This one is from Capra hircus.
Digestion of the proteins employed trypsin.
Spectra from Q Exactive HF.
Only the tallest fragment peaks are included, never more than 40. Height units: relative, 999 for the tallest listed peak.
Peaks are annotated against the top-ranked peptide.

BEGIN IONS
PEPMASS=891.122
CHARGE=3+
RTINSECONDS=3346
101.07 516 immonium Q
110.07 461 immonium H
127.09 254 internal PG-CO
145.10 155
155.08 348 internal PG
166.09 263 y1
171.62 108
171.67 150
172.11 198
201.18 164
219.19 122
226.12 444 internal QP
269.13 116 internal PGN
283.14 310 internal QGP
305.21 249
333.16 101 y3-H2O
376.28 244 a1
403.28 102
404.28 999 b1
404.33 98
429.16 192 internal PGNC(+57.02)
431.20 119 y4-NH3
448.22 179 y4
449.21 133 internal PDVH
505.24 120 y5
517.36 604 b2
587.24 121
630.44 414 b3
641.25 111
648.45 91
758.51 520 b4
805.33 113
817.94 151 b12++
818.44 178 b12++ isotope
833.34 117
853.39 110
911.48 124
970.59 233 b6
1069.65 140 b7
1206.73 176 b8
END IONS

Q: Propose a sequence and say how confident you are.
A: (+304.21)-VILQPDVHPGNC(+57.02)WAFQGPQGF (prob. 0.99)

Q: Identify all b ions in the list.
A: b1, b2, b3, b4, b6, b7, b8 and b12.